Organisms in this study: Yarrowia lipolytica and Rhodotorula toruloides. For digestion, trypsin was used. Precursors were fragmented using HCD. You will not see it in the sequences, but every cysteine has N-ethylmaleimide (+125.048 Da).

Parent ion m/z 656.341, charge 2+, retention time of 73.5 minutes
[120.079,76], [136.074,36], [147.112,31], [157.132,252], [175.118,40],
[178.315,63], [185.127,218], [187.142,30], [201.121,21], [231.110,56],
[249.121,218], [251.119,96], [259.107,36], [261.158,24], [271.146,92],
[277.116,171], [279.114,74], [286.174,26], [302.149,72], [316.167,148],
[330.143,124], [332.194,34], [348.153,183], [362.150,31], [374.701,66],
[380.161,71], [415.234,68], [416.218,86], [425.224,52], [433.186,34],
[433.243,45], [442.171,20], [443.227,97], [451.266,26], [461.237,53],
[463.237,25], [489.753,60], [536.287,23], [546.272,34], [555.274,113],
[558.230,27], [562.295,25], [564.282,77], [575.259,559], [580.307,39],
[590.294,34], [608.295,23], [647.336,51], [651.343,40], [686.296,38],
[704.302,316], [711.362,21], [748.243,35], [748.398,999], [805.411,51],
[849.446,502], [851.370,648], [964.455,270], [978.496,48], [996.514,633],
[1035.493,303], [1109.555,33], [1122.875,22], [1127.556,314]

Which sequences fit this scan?
ALMFTPAEIYR
Chance of being right: 99%

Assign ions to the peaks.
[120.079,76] immonium F, [136.074,36] immonium Y, [147.112,31] ?, [157.132,252] a(2)+, [175.118,40] y(1)+,
[178.315,63] ?, [185.127,218] b(2)+, [187.142,30] ?, [201.121,21] ?, [231.110,56] int FT-H2O,
[249.121,218] int FT, [251.119,96] int MF-CO, [259.107,36] ?, [261.158,24] ?, [271.146,92] ?,
[277.116,171] ?, [279.114,74] int MF, [286.174,26] ?, [302.149,72] ?, [316.167,148] b(3)+,
[330.143,124] ?, [332.194,34] ?, [348.153,183] ?, [362.150,31] int MFT-H2O, [374.701,66] y(6)++,
[380.161,71] int MFT, [415.234,68] ?, [416.218,86] y(7)-H2O++, [425.224,52] y(7)++, [433.186,34] ?,
[433.243,45] ?, [442.171,20] ?, [443.227,97] ?, [451.266,26] y(3)+, [461.237,53] ?,
[463.237,25] b(4)+, [489.753,60] y(8)-H2O++, [536.287,23] a(5)+, [546.272,34] b(5)-H2O+, [555.274,113] y(9)-H2O++,
[558.230,27] ?, [562.295,25] y(4)-H2O+, [564.282,77] b(5)+, [575.259,559] ?, [580.307,39] y(4)+,
[590.294,34] ?, [608.295,23] ?, [647.336,51] prec-H2O++, [651.343,40] y(5)+, [686.296,38] ?,
[704.302,316] ?, [711.362,21] ?, [748.243,35] ?, [748.398,999] y(6)+, [805.411,51] ?,
[849.446,502] y(7)+, [851.370,648] ?, [964.455,270] ?, [978.496,48] y(8)-H2O+, [996.514,633] y(8)+,
[1035.493,303] ?, [1109.555,33] y(9)-H2O+, [1122.875,22] ?, [1127.556,314] y(9)+

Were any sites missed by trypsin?
Zero missed sites.

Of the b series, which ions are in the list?
b2, b3, b4 and b5.

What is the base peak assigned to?
m/z 748.398 is assigned as y(6)+, that is, the last 6 residues (PAEIYR), charge 1+.

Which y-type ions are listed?
y1, y3, y4, y5, y6, y7, y8 and y9.